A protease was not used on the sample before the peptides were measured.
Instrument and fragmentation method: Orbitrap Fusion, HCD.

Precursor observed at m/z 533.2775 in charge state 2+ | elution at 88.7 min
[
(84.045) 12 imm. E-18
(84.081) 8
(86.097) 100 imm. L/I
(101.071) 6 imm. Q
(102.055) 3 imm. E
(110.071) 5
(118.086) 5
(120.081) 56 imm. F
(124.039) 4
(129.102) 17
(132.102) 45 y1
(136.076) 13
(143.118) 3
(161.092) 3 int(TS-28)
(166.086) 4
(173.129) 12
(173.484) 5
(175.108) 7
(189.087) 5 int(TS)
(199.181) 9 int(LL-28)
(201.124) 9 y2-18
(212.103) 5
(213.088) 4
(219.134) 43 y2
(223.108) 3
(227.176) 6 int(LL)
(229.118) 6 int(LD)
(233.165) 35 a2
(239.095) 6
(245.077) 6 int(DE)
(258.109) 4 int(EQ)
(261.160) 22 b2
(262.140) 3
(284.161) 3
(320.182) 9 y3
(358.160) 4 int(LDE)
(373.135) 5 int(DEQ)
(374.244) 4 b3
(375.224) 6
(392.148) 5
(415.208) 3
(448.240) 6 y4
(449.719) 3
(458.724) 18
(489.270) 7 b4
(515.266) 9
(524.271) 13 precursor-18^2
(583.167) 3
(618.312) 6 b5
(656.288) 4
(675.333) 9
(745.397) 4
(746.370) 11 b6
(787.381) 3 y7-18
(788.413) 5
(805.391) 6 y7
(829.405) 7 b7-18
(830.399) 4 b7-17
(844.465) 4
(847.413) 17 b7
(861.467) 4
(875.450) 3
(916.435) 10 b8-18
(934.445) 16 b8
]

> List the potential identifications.
1. FLLDEQTSL	very strong

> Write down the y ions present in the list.
y1, y2, y3, y4 and y7.

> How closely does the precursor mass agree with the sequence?
Computed m/z 533.2768, giving +1.4 ppm error.

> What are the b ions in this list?
b2, b3, b4, b5, b6, b7 and b8.

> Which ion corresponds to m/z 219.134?
The peak at m/z 219.134 belongs to y2, i.e. the last 2 residues (SL), charge 1+.